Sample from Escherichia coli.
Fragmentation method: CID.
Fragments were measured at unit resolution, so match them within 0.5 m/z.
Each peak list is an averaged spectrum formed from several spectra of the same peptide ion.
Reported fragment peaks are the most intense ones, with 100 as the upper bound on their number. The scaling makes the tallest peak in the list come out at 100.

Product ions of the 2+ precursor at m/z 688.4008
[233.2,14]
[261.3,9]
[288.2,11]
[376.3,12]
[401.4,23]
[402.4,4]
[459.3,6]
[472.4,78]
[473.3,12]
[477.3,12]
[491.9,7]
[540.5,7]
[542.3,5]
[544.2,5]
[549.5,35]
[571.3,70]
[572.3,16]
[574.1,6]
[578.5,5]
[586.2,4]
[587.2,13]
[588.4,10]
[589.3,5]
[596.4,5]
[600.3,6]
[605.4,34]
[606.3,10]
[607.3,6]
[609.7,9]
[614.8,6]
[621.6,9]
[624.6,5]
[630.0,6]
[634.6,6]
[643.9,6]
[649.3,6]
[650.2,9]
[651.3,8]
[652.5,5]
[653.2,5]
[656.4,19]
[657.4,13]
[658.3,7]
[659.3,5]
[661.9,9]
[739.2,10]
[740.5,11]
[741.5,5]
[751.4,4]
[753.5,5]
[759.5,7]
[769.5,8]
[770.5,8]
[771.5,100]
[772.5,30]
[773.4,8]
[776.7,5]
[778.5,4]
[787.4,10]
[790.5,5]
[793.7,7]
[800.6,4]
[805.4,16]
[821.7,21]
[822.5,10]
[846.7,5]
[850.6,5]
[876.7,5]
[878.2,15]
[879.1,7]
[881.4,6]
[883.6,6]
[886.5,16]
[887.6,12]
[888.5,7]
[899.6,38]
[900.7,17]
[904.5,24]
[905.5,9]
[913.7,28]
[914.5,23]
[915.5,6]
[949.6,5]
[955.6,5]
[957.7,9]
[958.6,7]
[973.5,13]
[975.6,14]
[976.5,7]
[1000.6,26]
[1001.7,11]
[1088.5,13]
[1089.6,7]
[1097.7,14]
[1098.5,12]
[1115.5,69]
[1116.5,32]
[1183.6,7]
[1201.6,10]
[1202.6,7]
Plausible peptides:
1. FLDTQSLVALIR	very strong
Modifications: none | Chemical formula: C63H106N16O18 | Intensity explained: 64% | Protein: Uncharacterized protein YjiN (yjiN, P39385) | Residues: 96-107 | Stretches of unproven order: F1-L2, S6-L7
Fragment annotation: 288.2 -> y2, 401.4 -> y3, 472.4 -> y4, 571.3 -> y5, 771.5 -> y7, 899.6 -> y8, 1000.6 -> y9, 1115.5 -> y10, 261.3 -> b2, 376.3 -> b3, 477.3 -> b4, 605.4 -> b5, 805.4 -> b7, 904.5 -> b8, 975.6 -> b9, 1088.5 -> b10, 1201.6 -> b11, 753.5 -> y7-H2O, 1097.7 -> y10-H2O, 549.5 -> y10-H2O²⁺, 459.3 -> b4-H2O, 587.2 -> b5-H2O, 787.4 -> b7-H2O, 886.5 -> b8-H2O, 1183.6 -> b11-H2O, 233.2 -> a2, 402.4 -> y3 iso1, 473.3 -> y4 iso1, 572.3 -> y5 iso1, 606.3 -> b5 iso1, 772.5 -> y7 iso1, 900.7 -> y8 iso1, 905.5 -> b8 iso1, 976.5 -> b9 iso1, 1001.7 -> y9 iso1, 1089.6 -> b10 iso1, 1098.5 -> y10-H2O iso1, 1116.5 -> y10 iso1, 1202.6 -> b11 iso1